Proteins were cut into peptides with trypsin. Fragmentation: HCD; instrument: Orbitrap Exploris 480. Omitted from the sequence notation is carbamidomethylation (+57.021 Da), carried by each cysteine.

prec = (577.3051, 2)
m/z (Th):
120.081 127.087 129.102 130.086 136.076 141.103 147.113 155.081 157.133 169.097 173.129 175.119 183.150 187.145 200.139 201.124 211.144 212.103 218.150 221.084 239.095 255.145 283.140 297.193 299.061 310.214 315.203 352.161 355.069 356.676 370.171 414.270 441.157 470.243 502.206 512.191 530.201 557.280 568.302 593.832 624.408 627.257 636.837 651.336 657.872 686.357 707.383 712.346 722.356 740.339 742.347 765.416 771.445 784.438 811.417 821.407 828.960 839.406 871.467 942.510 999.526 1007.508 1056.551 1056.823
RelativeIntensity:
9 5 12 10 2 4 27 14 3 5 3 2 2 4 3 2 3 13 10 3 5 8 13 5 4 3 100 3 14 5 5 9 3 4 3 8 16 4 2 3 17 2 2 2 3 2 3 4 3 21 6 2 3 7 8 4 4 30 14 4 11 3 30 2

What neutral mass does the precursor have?
That works out to 1152.596 Da: (m/z − 1.00728) × 2.

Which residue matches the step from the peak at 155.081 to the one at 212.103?
Gap of 57.022 observed, consistent with residue mass 57.021 for glycine (G).

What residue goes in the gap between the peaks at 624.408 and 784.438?
The gap equals 160.030 and corresponds to cysteine (C) with carbamidomethylation, which has a residue mass of 160.031.

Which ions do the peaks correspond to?
- a2, 127.087
- y1-18, 129.102
- y1-17, 130.086
- int(PA-28), 141.103
- y1, 147.113
- b2, 155.081
- int(PA), 169.097
- int(PI-28), 183.150
- y2-18, 200.139
- y2-17, 201.124
- int(PI), 211.144
- b3, 212.103
- y2, 218.150
- a4, 255.145
- b4, 283.140
- y3-18, 297.193
- int(PIV), 310.214
- y3, 315.203
- b5-18, 352.161
- b5, 370.171
- y4, 414.270
- int(CPIV), 470.243
- a6, 502.206
- b6-18, 512.191
- b6, 530.201
- precursor-18^2+, 568.302
- y6, 624.408
- b7, 627.257
- a8, 712.346
- b8, 740.339
- y7, 784.438
- a9, 811.417
- b9, 839.406
- y8, 871.467
- y9, 942.510
- y10, 999.526
- y11, 1056.551

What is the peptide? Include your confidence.
PGGASCPIVPAK
Estimated confidence: 99%

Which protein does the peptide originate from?
NADH-quinone oxidoreductase subunit F (nqo1, Q1MIL0, Rhizobium johnstonii), residues 285 to 296 (not unique: other genes encoding it, 2).

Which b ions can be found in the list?
b2, b3, b4, b5, b6, b7, b8 and b9.

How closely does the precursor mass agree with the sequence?
Calculation gives m/z 577.3053, hence an error of -0.4 ppm.